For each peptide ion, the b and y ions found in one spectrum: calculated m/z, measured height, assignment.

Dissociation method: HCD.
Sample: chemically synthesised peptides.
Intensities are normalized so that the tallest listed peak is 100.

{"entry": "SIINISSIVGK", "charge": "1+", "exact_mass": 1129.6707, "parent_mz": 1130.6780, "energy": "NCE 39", "masses": [147.113, 201.123, 204.134, 303.203, 314.207, 416.287, 428.250, 503.319, 541.334, 590.351], "heights": [9, 100, 38, 41, 49, 10, 76, 12, 33, 16], "ion": ["y1", "b2", "y2", "y3", "b3", "y4", "b4", "y5", "b5", "y6"]}

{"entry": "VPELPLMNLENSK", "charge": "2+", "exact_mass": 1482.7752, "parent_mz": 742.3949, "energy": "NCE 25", "masses": [147.113, 197.128, 234.145, 326.171, 348.188, 439.255, 477.230, 523.271, 536.308, 579.813, 590.314, 649.392, 692.861, 704.357, 780.432, 835.398, 894.475, 948.482, 1007.559, 1045.535, 1136.602, 1158.619, 1287.661, 1384.714], "heights": [1, 9, 2, 21, 4, 39, 2, 9, 2, 7, 2, 3, 69, 5, 3, 5, 2, 3, 1, 100, 2, 9, 12, 2], "ion": ["y1", "b2", "y2", "b3", "y3", "b4", "y4", "y9 2+", "b5", "y10 2+", "y5", "b6", "y12 2+", "y6", "b7", "y7", "b8", "y8", "b9", "y9", "b10", "y10", "y11", "y12"]}

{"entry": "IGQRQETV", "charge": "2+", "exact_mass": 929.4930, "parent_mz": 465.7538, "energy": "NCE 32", "masses": [118.086, 171.113, 219.134, 348.177, 356.690, 407.214, 455.272, 583.331, 632.336, 712.374, 760.395, 813.421, 817.416], "heights": [12, 8, 19, 2, 5, 4, 8, 8, 8, 33, 18, 14, 100], "ion": ["y1", "b2", "y2", "y3", "b6 2+", "b7 2+", "b4", "b5", "y5", "b6", "y6", "b7", "y7"]}

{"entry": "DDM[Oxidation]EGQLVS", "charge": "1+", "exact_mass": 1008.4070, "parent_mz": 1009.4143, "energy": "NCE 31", "masses": [378.097, 507.139, 564.161, 692.219, 805.303, 904.372], "heights": [88, 76, 38, 89, 100, 10], "ion": ["b3", "b4", "b5", "b6", "b7", "b8"]}

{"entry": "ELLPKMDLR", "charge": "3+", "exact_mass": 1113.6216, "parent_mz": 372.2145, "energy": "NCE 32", "masses": [175.119, 243.134, 288.203, 331.686, 380.213, 403.230, 436.755, 534.270, 662.365, 759.418], "heights": [19, 2, 100, 10, 38, 12, 2, 47, 39, 9], "ion": ["y1", "b2", "y2", "y5 2+", "y6 2+", "y3", "y7 2+", "y4", "y5", "y6"]}

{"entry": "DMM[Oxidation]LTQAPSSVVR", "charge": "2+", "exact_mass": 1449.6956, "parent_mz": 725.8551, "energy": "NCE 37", "masses": [175.119, 247.075, 274.187, 322.690, 373.256, 394.110, 460.288, 507.194, 547.320, 608.242, 644.373, 715.410, 843.468, 944.516, 1057.600], "heights": [31, 20, 8, 3, 4, 62, 4, 3, 5, 4, 100, 66, 43, 54, 25], "ion": ["y1", "b2", "y2", "y6 2+", "y3", "b3", "y4", "b4", "y5", "b5", "y6", "y7", "y8", "y9", "y10"]}

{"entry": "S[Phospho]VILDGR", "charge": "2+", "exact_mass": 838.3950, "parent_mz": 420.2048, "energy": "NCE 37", "masses": [175.119, 232.140, 267.074, 347.167, 460.251, 573.336, 672.404], "heights": [21, 100, 2, 33, 60, 50, 3], "ion": ["y1", "y2", "b2", "y3", "y4", "y5", "y6"]}

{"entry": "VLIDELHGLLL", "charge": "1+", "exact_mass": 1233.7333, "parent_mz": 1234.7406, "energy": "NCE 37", "masses": [132.102, 213.160, 245.186, 326.244, 441.271, 552.350, 570.313, 683.397, 794.477, 820.456, 877.478, 909.504, 990.562, 1103.646], "heights": [2, 83, 11, 19, 33, 59, 90, 19, 3, 42, 100, 4, 32, 5], "ion": ["y1", "b2", "y2", "b3", "b4", "y5", "b5", "b6", "y7", "b7", "b8", "y8", "b9", "b10"]}

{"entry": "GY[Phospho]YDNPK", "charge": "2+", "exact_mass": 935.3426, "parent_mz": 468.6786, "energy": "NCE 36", "masses": [147.113, 244.166, 301.058, 358.208, 464.122, 473.235, 579.149, 636.299], "heights": [19, 100, 59, 25, 6, 38, 6, 65], "ion": ["y1", "y2", "b2", "y3", "b3", "y4", "b4", "y5"]}

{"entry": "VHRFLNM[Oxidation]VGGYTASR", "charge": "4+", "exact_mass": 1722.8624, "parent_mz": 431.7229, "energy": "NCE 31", "masses": [167.098, 175.119, 217.622, 237.135, 262.151, 270.656, 299.153, 305.494, 327.198, 333.188, 384.219, 393.236, 434.236, 457.737, 507.271, 535.782, 564.293, 597.299, 645.824, 653.388, 654.321, 711.342, 767.431, 914.466, 1127.578], "heights": [2, 59, 14, 11, 55, 1, 2, 5, 4, 100, 61, 8, 84, 96, 67, 25, 56, 10, 3, 6, 11, 5, 12, 5, 7], "ion": ["y3 2+", "y1", "y4 2+", "b2", "y2", "b4 2+", "y5 2+", "b7 3+", "b5 2+", "y3", "b6 2+", "b3", "y4", "b7 2+", "b8 2+", "b9 2+", "b10 2+", "y5", "b11 2+", "b5", "y6", "y7", "b6", "b7", "b10"]}

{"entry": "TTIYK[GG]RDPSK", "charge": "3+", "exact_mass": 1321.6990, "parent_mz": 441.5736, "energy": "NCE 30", "masses": [147.113, 203.103, 234.145, 331.198, 422.735, 504.267, 560.809, 602.326, 611.333, 844.464, 992.516, 1007.527], "heights": [16, 30, 13, 89, 8, 64, 100, 10, 46, 8, 4, 13], "ion": ["y1", "b2", "y2", "y3", "y6 2+", "y7 2+", "y8 2+", "y5", "y9 2+", "y6", "b7", "y7"]}

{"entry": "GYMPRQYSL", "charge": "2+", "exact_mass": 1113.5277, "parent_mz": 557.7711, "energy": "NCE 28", "masses": [132.102, 219.134, 221.092, 352.133, 382.208, 447.729, 605.286, 666.357, 733.345, 763.410, 894.450, 896.408, 983.440], "heights": [9, 11, 26, 3, 7, 10, 2, 3, 4, 100, 27, 12, 9], "ion": ["y1", "y2", "b2", "b3", "y6 2+", "y7 2+", "b5", "y5", "b6", "y6", "y7", "b7", "b8"]}

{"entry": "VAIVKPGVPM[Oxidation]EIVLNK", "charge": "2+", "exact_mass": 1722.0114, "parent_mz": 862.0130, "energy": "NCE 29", "masses": [147.113, 171.113, 261.156, 284.197, 374.240, 383.265, 473.308, 511.360, 569.320, 586.392, 606.836, 608.413, 625.862, 665.434, 670.884, 675.397, 715.435, 720.418, 764.503, 776.960, 812.479, 959.523, 1058.591, 1115.613, 1137.634, 1212.666, 1250.718, 1340.761, 1349.786, 1439.829, 1462.870], "heights": [5, 20, 18, 100, 15, 30, 10, 3, 6, 4, 7, 4, 4, 2, 17, 1, 1, 3, 15, 3, 2, 22, 1, 5, 3, 74, 3, 11, 4, 3, 2], "ion": ["y1", "b2", "y2", "b3", "y3", "b4", "y4", "b5", "b11 2+", "y5", "y11 2+", "b6", "b12 2+", "b7", "y12 2+", "b13 2+", "y6", "y13 2+", "b8", "y14 2+", "y15 2+", "y8", "y9", "y10", "b11", "y11", "b12", "y12", "b13", "y13", "b14"]}

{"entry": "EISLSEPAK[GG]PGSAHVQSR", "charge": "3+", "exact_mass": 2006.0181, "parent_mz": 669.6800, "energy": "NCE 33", "masses": [175.119, 243.134, 262.151, 330.166, 390.210, 469.744, 489.278, 590.813, 626.337, 674.858, 697.374, 739.379, 782.895, 784.406, 827.415, 839.437, 841.427, 882.953, 938.480, 939.495, 1180.618, 1251.655, 1348.708], "heights": [2, 6, 2, 6, 4, 12, 4, 13, 7, 43, 3, 2, 4, 3, 3, 2, 6, 3, 100, 31, 3, 2, 5], "ion": ["y1", "b2", "y2", "b3", "y3", "y9 2+", "y4", "y10 2+", "y5", "y12 2+", "y6", "y13 2+", "y14 2+", "y7", "b8", "y15 2+", "y8", "y16 2+", "y9", "y17 2+", "y10", "y11", "y12"]}